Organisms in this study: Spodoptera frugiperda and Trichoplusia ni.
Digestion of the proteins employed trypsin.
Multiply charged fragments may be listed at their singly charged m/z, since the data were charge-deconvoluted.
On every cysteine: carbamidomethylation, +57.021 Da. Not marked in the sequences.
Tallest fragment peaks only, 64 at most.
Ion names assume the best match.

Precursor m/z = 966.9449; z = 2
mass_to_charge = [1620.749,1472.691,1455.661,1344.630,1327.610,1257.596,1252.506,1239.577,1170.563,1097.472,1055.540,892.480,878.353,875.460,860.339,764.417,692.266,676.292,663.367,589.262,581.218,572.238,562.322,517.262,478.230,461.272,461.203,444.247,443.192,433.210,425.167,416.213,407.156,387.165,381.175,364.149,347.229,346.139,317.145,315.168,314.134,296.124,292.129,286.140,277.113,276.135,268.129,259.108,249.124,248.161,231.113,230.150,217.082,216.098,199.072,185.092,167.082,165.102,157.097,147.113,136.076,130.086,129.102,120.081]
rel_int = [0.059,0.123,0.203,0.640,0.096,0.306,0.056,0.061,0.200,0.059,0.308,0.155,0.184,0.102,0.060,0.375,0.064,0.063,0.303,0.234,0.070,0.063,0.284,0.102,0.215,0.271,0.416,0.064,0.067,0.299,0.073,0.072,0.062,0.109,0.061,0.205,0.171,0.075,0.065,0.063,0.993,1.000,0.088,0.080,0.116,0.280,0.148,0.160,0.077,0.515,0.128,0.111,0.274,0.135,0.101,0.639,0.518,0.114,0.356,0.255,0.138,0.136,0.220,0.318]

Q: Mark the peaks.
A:
m/z 120.081: imm(F)
m/z 129.102: y1-H2O
m/z 130.086: y1-NH3
m/z 136.076: imm(Y)
m/z 147.113: y1
m/z 157.097: a2
m/z 167.082: b2-H2O
m/z 185.092: b2
m/z 199.072: internal SE-H2O
m/z 216.098: internal QS
m/z 217.082: internal SE
m/z 230.150: y2-H2O
m/z 248.161: y2
m/z 276.135: internal FQ
m/z 286.140: a3
m/z 292.129: internal YQ
m/z 296.124: b3-H2O
m/z 314.134: b3
m/z 315.168: internal TNV
m/z 317.145: internal TTN
m/z 346.139: internal SEF-H2O
m/z 347.229: y3
m/z 364.149: internal SEF
m/z 407.156: internal DYQ
m/z 416.213: internal TTNV
m/z 433.210: a4
m/z 443.192: b4-H2O
m/z 444.247: y4-NH3
m/z 461.203: b4
m/z 461.272: y4
m/z 562.322: y5
m/z 572.238: b5-NH3
m/z 589.262: b5
m/z 663.367: y6
m/z 676.292: b6
m/z 764.417: y7
m/z 860.339: b8-H2O
m/z 878.353: b8
m/z 892.480: y8
m/z 1055.540: y9
m/z 1170.563: y10
m/z 1239.577: y11-H2O
m/z 1252.506: b11-H2O
m/z 1257.596: y11
m/z 1327.610: y12-NH3
m/z 1344.630: y12
m/z 1455.661: y13-NH3
m/z 1472.691: y13

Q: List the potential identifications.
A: {"PSEFQSSDYQTTTNVTK": "99%"}